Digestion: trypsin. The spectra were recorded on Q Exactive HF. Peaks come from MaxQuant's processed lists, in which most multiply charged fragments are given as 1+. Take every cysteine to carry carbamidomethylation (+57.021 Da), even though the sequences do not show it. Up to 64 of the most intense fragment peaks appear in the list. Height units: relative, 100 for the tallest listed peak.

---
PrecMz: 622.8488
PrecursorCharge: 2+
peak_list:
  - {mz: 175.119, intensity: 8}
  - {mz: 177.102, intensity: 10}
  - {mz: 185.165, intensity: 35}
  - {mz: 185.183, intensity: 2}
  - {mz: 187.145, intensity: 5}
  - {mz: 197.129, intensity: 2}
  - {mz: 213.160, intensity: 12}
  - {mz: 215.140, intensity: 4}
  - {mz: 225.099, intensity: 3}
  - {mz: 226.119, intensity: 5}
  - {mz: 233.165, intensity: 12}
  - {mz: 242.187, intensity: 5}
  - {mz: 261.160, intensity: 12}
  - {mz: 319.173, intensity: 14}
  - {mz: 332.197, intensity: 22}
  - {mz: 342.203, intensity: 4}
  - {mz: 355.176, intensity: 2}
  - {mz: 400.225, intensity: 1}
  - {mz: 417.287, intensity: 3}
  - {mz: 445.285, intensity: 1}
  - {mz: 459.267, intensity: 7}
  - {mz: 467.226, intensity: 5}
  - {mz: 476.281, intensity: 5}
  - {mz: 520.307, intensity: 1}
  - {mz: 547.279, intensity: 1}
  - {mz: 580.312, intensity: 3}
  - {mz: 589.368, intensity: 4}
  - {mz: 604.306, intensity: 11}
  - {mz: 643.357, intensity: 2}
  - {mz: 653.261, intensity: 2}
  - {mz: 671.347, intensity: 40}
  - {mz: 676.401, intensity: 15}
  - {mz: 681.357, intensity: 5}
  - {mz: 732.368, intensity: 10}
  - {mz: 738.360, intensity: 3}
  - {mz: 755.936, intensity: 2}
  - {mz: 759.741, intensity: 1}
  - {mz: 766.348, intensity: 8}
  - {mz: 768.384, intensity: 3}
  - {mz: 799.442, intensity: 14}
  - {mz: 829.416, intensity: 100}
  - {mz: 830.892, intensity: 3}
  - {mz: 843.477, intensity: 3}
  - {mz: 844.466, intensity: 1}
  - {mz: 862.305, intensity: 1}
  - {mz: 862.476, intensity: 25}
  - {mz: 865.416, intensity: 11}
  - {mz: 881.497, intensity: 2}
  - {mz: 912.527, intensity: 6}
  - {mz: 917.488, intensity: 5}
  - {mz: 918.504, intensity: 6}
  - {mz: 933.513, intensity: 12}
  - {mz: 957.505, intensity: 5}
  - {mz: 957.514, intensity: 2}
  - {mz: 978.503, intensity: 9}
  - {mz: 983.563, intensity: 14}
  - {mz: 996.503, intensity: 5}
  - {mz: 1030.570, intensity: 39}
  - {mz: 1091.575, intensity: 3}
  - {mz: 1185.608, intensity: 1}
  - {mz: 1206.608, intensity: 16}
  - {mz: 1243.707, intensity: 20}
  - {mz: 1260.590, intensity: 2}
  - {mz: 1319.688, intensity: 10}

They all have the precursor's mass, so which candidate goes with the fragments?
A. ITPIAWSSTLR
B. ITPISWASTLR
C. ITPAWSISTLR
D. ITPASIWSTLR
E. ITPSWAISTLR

Final answer: C, ITPAWSISTLR. Looking at matched b and y ions, we get 6 for A, 6 for B, 9 for C, 7 for D and 7 for E.

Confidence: highly likely
Identified fragments: y1 (175.119), y4 (476.281), y5 (589.368), y6 (676.401), y7 (862.476), y8 (933.513), y9 (1030.570), b2 (215.140), b9 (957.505), y7-H2O (844.466), b2-H2O (197.129), a2 (187.145), int. PAW (355.176)